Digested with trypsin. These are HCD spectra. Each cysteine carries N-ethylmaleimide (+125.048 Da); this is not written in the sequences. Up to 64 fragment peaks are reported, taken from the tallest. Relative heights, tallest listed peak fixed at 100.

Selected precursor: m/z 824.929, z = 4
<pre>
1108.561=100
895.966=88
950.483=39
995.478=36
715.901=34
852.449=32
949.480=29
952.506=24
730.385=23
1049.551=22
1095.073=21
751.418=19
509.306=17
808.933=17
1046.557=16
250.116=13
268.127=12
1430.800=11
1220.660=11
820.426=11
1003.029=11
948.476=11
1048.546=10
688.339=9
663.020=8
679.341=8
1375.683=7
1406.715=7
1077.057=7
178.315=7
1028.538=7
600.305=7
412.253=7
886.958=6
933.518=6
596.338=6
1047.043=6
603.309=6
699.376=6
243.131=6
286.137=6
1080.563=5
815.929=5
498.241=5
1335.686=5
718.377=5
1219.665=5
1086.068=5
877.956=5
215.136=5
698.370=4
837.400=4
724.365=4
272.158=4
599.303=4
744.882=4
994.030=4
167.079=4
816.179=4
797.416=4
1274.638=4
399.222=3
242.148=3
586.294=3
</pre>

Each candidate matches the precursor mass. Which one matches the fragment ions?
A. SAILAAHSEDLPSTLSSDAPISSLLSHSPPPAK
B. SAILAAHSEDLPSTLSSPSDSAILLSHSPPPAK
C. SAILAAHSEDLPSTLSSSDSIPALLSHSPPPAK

Choice A, SAILAAHSEDLPSTLSSDAPISSLLSHSPPPAK. Match counts for b and y ions: 23 for A, 20 for B and 20 for C.

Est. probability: 99%
Labelled peaks: {"int(PST-H2O)": 268.127, "b3": 272.158, "int(PST)": 286.137, "int(LPST)": 399.222, "y4": 412.253, "b10(2+)": 498.241, "y5": 509.306, "y6": 596.338, "b12(2+)": 603.309, "b14-H2O(2+)": 688.339, "y14(2+)": 715.901, "y22(3+)": 730.385, "b15-H2O(2+)": 744.882, "b8": 751.418, "b16(2+)": 797.416, "y16(2+)": 808.933, "y8": 820.426, "y17(2+)": 852.449, "y18-H2O(2+)": 886.958, "y18(2+)": 895.966, "y9": 933.518, "y19(2+)": 952.506, "y20-H2O(2+)": 994.030, "b10": 995.478, "y20(2+)": 1003.029, "y21(2+)": 1046.557, "a11": 1080.563, "y22-H2O(2+)": 1086.068, "y22(2+)": 1095.073, "b11": 1108.561, "y12": 1220.660, "b13-H2O": 1274.638, "b14-H2O": 1375.683, "y14": 1430.800}